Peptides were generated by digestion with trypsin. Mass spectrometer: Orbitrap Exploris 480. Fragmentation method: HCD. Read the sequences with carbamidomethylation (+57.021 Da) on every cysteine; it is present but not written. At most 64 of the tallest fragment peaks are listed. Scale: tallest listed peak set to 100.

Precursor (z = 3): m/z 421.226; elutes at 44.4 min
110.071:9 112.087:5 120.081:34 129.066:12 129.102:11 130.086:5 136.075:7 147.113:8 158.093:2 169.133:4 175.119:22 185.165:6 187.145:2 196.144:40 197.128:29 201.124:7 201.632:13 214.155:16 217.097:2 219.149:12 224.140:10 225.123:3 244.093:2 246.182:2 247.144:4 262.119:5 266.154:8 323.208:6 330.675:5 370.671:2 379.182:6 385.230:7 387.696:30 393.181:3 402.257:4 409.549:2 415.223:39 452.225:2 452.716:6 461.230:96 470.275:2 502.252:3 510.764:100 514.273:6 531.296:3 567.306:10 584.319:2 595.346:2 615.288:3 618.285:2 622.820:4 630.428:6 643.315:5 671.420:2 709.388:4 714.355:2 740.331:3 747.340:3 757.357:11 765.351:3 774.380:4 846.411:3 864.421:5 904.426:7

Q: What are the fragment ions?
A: y1 +R = 175.119 | y3 +AR = 402.257 | y3^2+ = 201.632 | y4 +E = 531.296 | y4^2+ = 266.154 | y5^2+ +E = 330.675 | y6 +N = 774.380 | y6^2+ = 387.696 | y7^2+ +F = 461.230 | y8^2+ +V = 510.764 | y9^2+ +I = 567.306 | y1-NH3 = 158.093 | y3-NH3 = 385.230 | y4-NH3 = 514.273 | y5-NH3 = 643.315 | y6-NH3 = 757.357 | y6-NH3^2+ = 379.182 | y7-NH3 = 904.426 | y7-H2O^2+ = 452.225 | y7-NH3^2+ = 452.716 | y8-NH3^2+ = 502.252 | b2-H2O = 224.140 | b2-NH3 = 225.123 | b3-H2O = 323.208 | b4-H2O = 470.275 | b5-H2O = 584.319 | a2 = 214.155 | precursor-H2O^3+ = 415.223 | int VF-CO = 219.149 | int NE = 244.093 | int VF = 247.144 | int FN = 262.119 | imm R-NH3 = 112.087 | imm F = 120.081

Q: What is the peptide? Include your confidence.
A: QIVFNEEARR [confident]

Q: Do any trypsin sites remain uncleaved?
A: 1; cleavage was missed after R9.

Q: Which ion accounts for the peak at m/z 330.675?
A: The peak at m/z 330.675 is assigned to y5^2+, which represents the last 5 residues (EEARR), charge 2+.

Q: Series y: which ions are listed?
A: y1, y3, y4, y5, y6, y7, y8 and y9.

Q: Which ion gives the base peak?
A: mz=510.764; ion=y8^2+; description=the last 8 residues (VFNEEARR), charge 2+